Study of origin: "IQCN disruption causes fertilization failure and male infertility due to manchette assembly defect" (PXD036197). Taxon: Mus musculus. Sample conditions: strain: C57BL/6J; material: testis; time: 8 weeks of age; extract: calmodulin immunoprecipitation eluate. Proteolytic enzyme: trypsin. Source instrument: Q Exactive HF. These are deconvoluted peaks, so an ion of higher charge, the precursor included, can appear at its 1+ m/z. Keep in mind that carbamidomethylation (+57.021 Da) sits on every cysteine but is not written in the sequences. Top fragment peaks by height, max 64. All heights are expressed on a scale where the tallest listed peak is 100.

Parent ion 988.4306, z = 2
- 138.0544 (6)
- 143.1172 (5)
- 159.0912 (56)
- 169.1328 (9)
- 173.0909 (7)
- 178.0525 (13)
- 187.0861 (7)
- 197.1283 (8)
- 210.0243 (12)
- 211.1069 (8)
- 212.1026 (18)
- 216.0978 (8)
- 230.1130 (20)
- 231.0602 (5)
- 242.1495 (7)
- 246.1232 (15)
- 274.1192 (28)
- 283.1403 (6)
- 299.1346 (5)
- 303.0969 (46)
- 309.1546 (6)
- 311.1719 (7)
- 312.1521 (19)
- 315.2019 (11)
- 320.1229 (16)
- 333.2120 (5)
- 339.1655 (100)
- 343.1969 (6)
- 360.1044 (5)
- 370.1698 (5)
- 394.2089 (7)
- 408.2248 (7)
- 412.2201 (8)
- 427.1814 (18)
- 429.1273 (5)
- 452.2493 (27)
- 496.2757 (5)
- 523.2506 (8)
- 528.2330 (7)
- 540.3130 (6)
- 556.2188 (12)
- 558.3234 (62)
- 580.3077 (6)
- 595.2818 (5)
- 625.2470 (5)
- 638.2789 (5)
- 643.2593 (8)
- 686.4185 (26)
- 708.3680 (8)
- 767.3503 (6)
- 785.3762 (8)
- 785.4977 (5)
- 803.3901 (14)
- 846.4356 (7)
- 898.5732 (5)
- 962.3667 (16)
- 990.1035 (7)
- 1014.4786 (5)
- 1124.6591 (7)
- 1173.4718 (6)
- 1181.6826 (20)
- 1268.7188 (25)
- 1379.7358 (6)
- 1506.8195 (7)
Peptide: TAGISSSQAPNPVDDESWD, highly likely
Modified residues: none
Molecular formula: C82H122N22O35
Precursor mass error: +1.2 ppm
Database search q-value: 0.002
Protein: ATP-dependent RNA helicase DDX4 (Ddx4, Q61496)
Protein positions: 684-702
Organism: Mus musculus
Cleavage: one end was not made by the enzyme
Order not shown by the fragments: T1-A2, S5-A9, P10-N11, P12-S17, W18-D19
Ion assignments: {"159.0912": "immonium W", "230.1130": "b3", "312.1521": "internal PVD", "427.1814": "internal PVDD", "212.1026": "b3-H2O", "320.1229": "y2", "962.3667": "y8", "803.3901": "b9", "315.2019": "a4", "643.2593": "internal PVDDES", "523.2506": "internal PNPVD", "412.2201": "b5-H2O", "785.3762": "b9-H2O", "173.0909": "b2", "242.1495": "internal AGI", "408.2248": "internal PNPV", "311.1719": "internal NPV", "343.1969": "b4", "1173.4718": "y10", "309.1546": "internal PNP", "283.1403": "internal APN", "1014.4786": "b11", "360.1044": "internal DDE", "638.2789": "internal PNPVDD"}